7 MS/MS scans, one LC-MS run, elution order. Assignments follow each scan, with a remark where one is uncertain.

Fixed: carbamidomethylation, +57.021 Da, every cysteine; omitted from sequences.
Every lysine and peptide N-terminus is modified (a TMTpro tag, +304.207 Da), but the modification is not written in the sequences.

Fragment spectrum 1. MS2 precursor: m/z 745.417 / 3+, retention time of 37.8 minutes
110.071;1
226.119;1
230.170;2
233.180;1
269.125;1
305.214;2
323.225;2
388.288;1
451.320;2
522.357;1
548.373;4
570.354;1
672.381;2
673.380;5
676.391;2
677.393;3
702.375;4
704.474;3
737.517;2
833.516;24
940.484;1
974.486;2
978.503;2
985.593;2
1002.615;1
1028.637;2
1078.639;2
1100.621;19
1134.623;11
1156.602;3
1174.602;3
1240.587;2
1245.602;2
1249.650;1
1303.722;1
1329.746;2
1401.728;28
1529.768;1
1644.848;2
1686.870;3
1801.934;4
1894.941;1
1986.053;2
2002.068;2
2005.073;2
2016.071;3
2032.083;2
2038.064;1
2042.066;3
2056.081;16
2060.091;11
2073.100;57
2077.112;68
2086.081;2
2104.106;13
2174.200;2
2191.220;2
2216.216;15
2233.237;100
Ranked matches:
1. KPEDWDERPK, carrying a sodium ion in place of a proton (+21.982 Da) at an undetermined site, 0.90
Organism: Rattus norvegicus
Fragment assignments: [(451.32, "y1"), (548.37, "y2"), (704.47, "y3"), (833.52, "y4"), (1134.62, "y6"), (1249.65, "y7"), (737.52, "b1"), (985.59, "b3"), (1100.62, "b4"), (1401.73, "b6"), (1686.87, "b8"), (305.21, "intact tag")]

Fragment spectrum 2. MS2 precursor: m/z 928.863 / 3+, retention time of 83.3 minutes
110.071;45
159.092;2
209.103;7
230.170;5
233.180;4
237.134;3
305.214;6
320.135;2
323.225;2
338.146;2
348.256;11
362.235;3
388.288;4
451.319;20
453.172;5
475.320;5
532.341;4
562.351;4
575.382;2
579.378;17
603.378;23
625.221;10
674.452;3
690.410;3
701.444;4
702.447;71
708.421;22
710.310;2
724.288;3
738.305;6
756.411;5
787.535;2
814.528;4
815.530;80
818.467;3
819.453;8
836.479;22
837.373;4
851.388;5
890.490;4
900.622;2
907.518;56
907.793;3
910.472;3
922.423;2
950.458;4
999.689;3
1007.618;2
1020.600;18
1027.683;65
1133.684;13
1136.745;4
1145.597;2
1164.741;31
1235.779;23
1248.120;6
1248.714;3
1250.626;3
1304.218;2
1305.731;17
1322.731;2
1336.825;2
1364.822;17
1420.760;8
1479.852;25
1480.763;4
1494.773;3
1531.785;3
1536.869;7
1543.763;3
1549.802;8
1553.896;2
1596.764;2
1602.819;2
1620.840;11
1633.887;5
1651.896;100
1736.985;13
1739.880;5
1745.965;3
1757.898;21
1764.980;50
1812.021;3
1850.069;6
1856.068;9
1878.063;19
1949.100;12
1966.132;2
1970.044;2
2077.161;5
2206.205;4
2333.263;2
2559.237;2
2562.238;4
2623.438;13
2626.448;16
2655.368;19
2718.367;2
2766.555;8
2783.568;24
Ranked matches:
1. GLGAVILVHAEN[+0.9840]GDLIAQEQK, 0.99
Modifications: deamidation on N12
Chemical formula: C111[13C]14H208N28[15N]4O38
Cleavages seen: 19 of 20
Organism: Rattus norvegicus
Fragment assignments: [(451.32, "y1"), (579.38, "y2"), (708.42, "y3"), (836.48, "y4"), (907.52, "y5"), (1020.60, "y6"), (1133.68, "y7"), (1248.71, "y8"), (1305.73, "y9"), (1420.76, "y10"), (1549.80, "y11"), (1620.84, "y12"), (1757.90, "y13"), (1970.04, "y15"), (362.24, "b1"), (475.32, "b2"), (532.34, "b3"), (603.38, "b4"), (702.45, "b5"), (815.53, "b6"), (1027.68, "b8"), (1164.74, "b9"), (1235.78, "b10"), (1364.82, "b11"), (1479.85, "b12"), (1536.87, "b13"), (1651.90, "b14"), (1764.98, "b15"), (1878.06, "b16"), (1949.10, "b17"), (2077.16, "b18"), (2206.21, "b19"), (562.35, "y2-NH3"), (690.41, "y3-H2O"), (818.47, "y4-H2O"), (819.45, "y4-NH3"), (890.49, "y5-NH3"), (1531.79, "y11-H2O"), (1602.82, "y12-H2O"), (1739.88, "y13-H2O"), (1633.89, "b14-H2O"), (575.38, "a4"), (674.45, "a5"), (787.54, "a6"), (999.69, "a8"), (1136.75, "a9"), (1336.83, "a11"), (1736.99, "a15"), (1850.07, "a16"), (209.10, "internal-HA"), (237.13, "internal-VH"), (320.14, "internal-HAE-H2O"), (338.15, "internal-HAE"), (453.17, "internal-HAEN[+0.9840]"), (110.07, "Imm-H"), (305.21, "intact tag")]

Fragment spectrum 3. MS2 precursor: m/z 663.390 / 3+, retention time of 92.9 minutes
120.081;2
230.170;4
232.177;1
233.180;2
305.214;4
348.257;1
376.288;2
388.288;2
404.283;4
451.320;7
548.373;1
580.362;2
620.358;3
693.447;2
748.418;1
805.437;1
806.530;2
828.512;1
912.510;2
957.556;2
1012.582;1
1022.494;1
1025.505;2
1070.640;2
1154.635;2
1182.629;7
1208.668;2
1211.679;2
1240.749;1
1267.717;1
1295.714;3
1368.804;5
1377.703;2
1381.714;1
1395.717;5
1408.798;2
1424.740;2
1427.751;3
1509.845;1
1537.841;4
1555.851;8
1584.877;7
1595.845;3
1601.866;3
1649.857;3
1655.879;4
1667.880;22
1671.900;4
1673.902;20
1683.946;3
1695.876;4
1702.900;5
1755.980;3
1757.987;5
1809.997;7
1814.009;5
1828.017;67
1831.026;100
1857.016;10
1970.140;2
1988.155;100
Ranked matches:
1. VSEQGLIEILEK with a sodium ion in place of a proton (+21.982 Da); the site is not settled, 0.40
Fragment assignments: [(451.32, "y1"), (580.36, "y2"), (693.45, "y3"), (806.53, "y4"), (957.56, "y5"), (1070.64, "y6"), (1240.75, "y8"), (1368.80, "y9"), (1584.88, "y11"), (404.28, "b1"), (620.36, "b3"), (748.42, "b4"), (805.44, "b5"), (1182.63, "b8"), (1295.71, "b9"), (1408.80, "b10"), (1537.84, "b11"), (376.29, "a1"), (1154.64, "a8"), (1267.72, "a9"), (1509.85, "a11"), (1988.16, "precursor"), (305.21, "intact tag")]

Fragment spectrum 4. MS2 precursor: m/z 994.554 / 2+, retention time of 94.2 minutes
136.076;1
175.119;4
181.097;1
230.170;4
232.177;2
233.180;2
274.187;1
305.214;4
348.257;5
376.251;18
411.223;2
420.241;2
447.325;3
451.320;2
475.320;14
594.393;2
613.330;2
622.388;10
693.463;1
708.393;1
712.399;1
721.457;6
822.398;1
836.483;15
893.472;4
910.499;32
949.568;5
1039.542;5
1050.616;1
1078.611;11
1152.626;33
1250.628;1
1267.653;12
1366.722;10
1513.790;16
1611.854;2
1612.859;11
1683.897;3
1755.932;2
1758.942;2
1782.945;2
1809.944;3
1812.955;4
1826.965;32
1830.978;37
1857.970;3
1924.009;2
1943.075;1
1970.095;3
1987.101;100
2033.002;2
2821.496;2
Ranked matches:
1. AVFVDLEPTVIDE[-18.0106]VR, 0.45
2. AVFVDLEPTVID[-18.0106]EVR, 0.45
Too few site-determining ions to place the modification firmly.
Fragment assignments (top candidate): [(175.12, "y1"), (274.19, "y2"), (613.33, "y5"), (712.40, "y6"), (910.50, "y8"), (1039.54, "y9"), (1152.63, "y10"), (1267.65, "y11"), (1366.72, "y12"), (1513.79, "y13"), (1612.86, "y14"), (376.25, "b1"), (475.32, "b2"), (622.39, "b3"), (721.46, "b4"), (836.48, "b5"), (949.57, "b6"), (1078.61, "b7"), (893.47, "y8-NH3"), (1250.63, "y11-NH3"), (348.26, "a1"), (447.33, "a2"), (594.39, "a3"), (693.46, "a4"), (1050.62, "a7"), (305.21, "intact tag")]

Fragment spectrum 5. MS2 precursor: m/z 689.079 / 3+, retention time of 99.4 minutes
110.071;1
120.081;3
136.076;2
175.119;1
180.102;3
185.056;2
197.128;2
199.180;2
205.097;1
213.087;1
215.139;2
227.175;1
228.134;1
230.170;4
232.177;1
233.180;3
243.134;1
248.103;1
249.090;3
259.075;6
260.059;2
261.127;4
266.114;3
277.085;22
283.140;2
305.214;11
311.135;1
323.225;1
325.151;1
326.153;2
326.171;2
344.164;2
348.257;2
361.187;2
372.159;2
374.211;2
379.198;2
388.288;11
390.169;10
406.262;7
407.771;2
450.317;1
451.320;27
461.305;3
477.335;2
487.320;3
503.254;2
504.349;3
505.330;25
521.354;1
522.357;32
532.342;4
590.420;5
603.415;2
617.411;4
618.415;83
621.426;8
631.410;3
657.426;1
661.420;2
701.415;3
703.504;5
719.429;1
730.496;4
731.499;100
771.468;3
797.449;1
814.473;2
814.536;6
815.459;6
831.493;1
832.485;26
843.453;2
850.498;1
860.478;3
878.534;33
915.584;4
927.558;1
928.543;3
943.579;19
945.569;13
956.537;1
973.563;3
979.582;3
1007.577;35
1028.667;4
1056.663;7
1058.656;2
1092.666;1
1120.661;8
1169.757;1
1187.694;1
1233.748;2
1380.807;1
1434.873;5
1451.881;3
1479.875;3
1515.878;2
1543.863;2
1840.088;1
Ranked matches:
1. TVLIM[+15.9949]ELINN[-17.0265]VAK, 0.70
2. TVLIM[+15.9949]ELIN[-17.0265]NVAK, 0.05
Too few site-determining ions to place the modification firmly.
Fragment assignments (top candidate): [(451.32, "y1"), (522.36, "y2"), (621.43, "y3"), (832.49, "y5"), (945.57, "y6"), (1058.66, "y7"), (1187.69, "y8"), (406.26, "b1"), (505.33, "b2"), (618.42, "b3"), (731.50, "b4"), (878.53, "b5"), (1007.58, "b6"), (1120.66, "b7"), (1233.75, "b8"), (1543.86, "b11"), (504.35, "y2-H2O"), (603.42, "y3-H2O"), (701.42, "y4-NH3"), (815.46, "y5-NH3"), (928.54, "y6-NH3"), (487.32, "b2-H2O"), (814.54, "b5-CH4SO"), (943.58, "b6-CH4SO"), (1056.66, "b7-CH4SO"), (1380.81, "b10-CH4SO"), (1479.88, "b11-CH4SO"), (477.34, "a2"), (590.42, "a3"), (703.50, "a4"), (979.58, "a6"), (1092.67, "a7"), (1515.88, "a11"), (199.18, "internal-LI-CO"), (215.14, "internal-EL-CO"), (227.18, "internal-LI"), (228.13, "internal-IN"), (243.13, "internal-EL"), (249.09, "internal-M[+15.9949]E-CO"), (259.08, "internal-M[+15.9949]E-H2O"), (261.13, "internal-IM[+15.9949]"), (277.09, "internal-M[+15.9949]E"), (311.14, "internal-NN[-17.0265]V"), (325.15, "internal-INN[-17.0265]"), (372.16, "internal-IM[+15.9949]E-H2O"), (374.21, "internal-LIM[+15.9949]"), (390.17, "internal-IM[+15.9949]E"), (503.25, "internal-LIM[+15.9949]E"), (305.21, "intact tag")]

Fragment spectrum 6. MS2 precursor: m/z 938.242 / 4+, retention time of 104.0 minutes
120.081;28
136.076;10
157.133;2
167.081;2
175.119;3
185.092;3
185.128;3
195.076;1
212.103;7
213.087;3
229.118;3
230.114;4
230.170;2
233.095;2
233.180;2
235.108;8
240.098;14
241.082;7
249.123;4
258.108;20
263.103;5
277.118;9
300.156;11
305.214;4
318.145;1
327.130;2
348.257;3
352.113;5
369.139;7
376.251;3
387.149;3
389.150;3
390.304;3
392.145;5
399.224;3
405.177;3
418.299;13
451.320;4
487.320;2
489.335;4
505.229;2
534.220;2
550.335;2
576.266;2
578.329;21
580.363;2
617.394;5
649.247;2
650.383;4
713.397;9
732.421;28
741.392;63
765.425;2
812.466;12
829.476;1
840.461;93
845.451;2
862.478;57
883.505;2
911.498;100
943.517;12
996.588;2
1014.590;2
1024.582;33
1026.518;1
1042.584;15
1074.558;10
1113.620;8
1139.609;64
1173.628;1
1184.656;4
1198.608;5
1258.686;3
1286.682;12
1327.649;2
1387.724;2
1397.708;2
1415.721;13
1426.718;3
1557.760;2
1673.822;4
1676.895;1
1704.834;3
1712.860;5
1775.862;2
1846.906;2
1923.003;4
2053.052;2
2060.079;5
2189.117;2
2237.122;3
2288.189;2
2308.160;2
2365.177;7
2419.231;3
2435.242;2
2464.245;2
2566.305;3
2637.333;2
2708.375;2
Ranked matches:
1. ALQDPNVAAFMVEPIQGEAGVIVPDPGYLTGVR with a sodium ion in place of a proton (+21.982 Da); the site is not settled, 0.90
Organism: Rattus norvegicus
Fragment assignments: [(175.12, "y1"), (765.43, "y7"), (862.48, "y8"), (1074.56, "y10"), (1173.63, "y11"), (2189.12, "y21"), (2288.19, "y22"), (2419.23, "y23"), (2566.31, "y24"), (2637.33, "y25"), (2708.38, "y26"), (376.25, "b1"), (489.34, "b2"), (617.39, "b3"), (732.42, "b4"), (829.48, "b5"), (943.52, "b6"), (1042.58, "b7"), (1113.62, "b8"), (1184.66, "b9"), (1712.86, "b13"), (1923.00, "b15"), (2237.12, "b18"), (2308.16, "b19"), (2365.18, "b20"), (2464.25, "b21"), (845.45, "y8-NH3"), (713.40, "y14-NH3++"), (1024.58, "b7-H2O"), (348.26, "a1"), (1014.59, "a7"), (240.10, "internal-GEA-H2O"), (258.11, "internal-GEA"), (318.15, "internal-PGY"), (327.13, "internal-DPN"), (120.08, "Imm-F"), (136.08, "Imm-Y"), (305.21, "intact tag")]

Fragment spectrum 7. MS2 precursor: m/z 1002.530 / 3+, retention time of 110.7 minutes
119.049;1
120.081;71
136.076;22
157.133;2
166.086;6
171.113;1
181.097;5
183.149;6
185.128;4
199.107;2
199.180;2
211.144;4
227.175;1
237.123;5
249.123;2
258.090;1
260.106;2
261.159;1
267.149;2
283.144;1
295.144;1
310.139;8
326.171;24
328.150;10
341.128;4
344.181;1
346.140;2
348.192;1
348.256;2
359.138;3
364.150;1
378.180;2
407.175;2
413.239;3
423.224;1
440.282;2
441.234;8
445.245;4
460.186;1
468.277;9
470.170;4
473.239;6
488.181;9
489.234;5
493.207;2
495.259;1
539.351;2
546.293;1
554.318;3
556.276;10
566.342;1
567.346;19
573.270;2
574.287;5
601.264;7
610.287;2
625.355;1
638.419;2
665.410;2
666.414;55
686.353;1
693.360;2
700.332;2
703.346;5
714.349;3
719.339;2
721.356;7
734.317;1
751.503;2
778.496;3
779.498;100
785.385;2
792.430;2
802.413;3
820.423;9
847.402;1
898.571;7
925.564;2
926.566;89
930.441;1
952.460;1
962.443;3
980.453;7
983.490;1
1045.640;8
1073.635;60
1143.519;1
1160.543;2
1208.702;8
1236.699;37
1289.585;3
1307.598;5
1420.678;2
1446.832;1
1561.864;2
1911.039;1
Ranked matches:
1. YVVLFFYPLDFTFVCPTEIIAF, 0.99
Modifications: only the fixed ones
Chemical formula: C145[13C]7H214N24[15N]2O35S
Cleavages seen: 11 of 21
Fragment assignments: [(166.09, "y1"), (237.12, "y2"), (468.28, "b1"), (567.35, "b2"), (666.41, "b3"), (779.50, "b4"), (926.57, "b5"), (1073.64, "b6"), (1236.70, "b7"), (1446.83, "b9"), (1561.86, "b10"), (440.28, "a1"), (539.35, "a2"), (638.42, "a3"), (751.50, "a4"), (898.57, "a5"), (1045.64, "a6"), (1208.70, "a7"), (157.13, "internal-IA-CO"), (171.11, "internal-PT-CO"), (181.10, "internal-PT-H2O"), (183.15, "internal-PL-CO"), (185.13, "internal-IA"), (199.11, "internal-PT"), (199.18, "internal-II-CO"), (211.14, "internal-PL"), (227.18, "internal-II"), (249.12, "internal-FT"), (258.09, "internal-CP"), (260.11, "internal-VC"), (261.16, "internal-LF"), (267.15, "internal-FF-CO"), (295.14, "internal-FF"), (310.14, "internal-PTE-H2O"), (326.17, "internal-PLD"), (328.15, "internal-PTE"), (341.13, "internal-CPT-H2O"), (344.18, "internal-TEI"), (346.14, "internal-DFT-H2O"), (348.19, "internal-TFV"), (359.14, "internal-CPT"), (364.15, "internal-DFT"), (407.18, "internal-FVC"), (441.23, "internal-PTEI"), (473.24, "internal-PLDF"), (488.18, "internal-CPTE"), (489.23, "internal-YPLD"), (495.26, "internal-FTFV"), (554.32, "internal-PTEII"), (574.29, "internal-PLDFT"), (625.36, "internal-PTEIIA"), (721.36, "internal-PLDFTF"), (120.08, "Imm-F"), (136.08, "Imm-Y")]

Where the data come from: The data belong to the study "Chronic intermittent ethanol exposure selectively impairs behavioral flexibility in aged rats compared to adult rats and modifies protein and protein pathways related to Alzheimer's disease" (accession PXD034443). Material from Rattus norvegicus was analysed. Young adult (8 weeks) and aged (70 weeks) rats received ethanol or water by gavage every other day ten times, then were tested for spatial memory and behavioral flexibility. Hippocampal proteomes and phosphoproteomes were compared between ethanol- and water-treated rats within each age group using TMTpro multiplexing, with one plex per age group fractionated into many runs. Sample details: material: hippocampus; time: aged (70 weeks old at start); tmt mix: ethanol gavage and water gavage rats; fraction: 2. Proteins were cut into peptides with trypsin. Instrument for these spectra: Q Exactive HF.